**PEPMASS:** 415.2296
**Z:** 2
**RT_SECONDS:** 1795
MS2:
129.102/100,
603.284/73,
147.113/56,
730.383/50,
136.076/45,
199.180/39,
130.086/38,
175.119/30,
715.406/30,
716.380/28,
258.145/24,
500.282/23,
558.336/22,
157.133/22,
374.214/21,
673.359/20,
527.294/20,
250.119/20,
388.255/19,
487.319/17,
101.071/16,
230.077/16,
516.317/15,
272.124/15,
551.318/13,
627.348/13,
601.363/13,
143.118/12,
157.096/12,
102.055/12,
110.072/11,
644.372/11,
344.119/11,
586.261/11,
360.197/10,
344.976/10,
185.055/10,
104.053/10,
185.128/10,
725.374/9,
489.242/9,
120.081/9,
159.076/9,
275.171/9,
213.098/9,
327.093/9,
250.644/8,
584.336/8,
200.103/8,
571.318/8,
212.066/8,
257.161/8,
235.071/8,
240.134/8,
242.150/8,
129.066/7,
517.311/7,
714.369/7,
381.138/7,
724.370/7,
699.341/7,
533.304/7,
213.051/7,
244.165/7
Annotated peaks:
101.071,imm(Q)
129.102,a2+
157.096,b2+
175.119,y1+
272.124,b3+
374.214,y3+
558.336,y5+
673.359,y6+
730.383,y7+
Match: VGDAIAQR - 0.95
Modifications: none
Molecular formula: C34H60N12O12
Calculated monoisotopic mass: 828.4454 Da
Precursor error: -0.9 ppm
Explained intensity: 25%
Bonds covered: 5 of 7
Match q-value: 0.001
Taxon: Mus musculus
Precursor neutral mass: 828.445 Da
Residues the ladder does not order: A4-I5, A6-Q7

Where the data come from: The sample was prepared from Mus musculus. Experimental condition: genotype: wild type; material: kidney; extract: integral membrane fraction (carbonate-extracted); time: adult. Protease for the digest: trypsin.